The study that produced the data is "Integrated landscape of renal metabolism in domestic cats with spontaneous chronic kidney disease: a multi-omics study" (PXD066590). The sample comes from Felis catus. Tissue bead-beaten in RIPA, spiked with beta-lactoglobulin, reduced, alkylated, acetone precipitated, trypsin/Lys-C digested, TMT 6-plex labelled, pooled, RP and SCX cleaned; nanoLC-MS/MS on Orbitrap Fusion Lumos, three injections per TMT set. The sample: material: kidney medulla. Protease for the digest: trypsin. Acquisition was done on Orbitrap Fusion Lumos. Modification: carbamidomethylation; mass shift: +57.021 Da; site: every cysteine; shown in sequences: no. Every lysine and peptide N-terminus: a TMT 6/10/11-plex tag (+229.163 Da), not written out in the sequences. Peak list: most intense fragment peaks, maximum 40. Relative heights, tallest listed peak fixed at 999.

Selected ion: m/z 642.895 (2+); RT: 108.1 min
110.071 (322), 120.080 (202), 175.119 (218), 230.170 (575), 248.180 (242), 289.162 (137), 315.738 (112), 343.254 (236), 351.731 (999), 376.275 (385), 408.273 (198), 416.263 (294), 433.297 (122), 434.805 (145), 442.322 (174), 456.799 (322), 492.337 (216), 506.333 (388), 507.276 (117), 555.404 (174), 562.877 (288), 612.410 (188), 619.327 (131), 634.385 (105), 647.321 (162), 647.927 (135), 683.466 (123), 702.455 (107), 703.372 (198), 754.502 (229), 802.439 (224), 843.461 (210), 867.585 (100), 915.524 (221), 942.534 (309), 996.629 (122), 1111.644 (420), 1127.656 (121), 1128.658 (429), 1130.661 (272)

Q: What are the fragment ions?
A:
y1	175.119
cleaved tag	230.170
y2	289.162
b1	343.254
b2	442.322
b3	555.404
precursor-17^2	634.385
b4	683.466
b5	754.502
y7	843.461
b6	867.585
y8	942.534
b7	996.629

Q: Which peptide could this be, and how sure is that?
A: LVIQALENR [99%]
Apparently also in the isolation window: KDIPVLVATDVAAR (3+, m/z 642.73): y4 416.263, b2 702.455, y7 703.372, y8 802.439, y9 915.524, y11 1111.644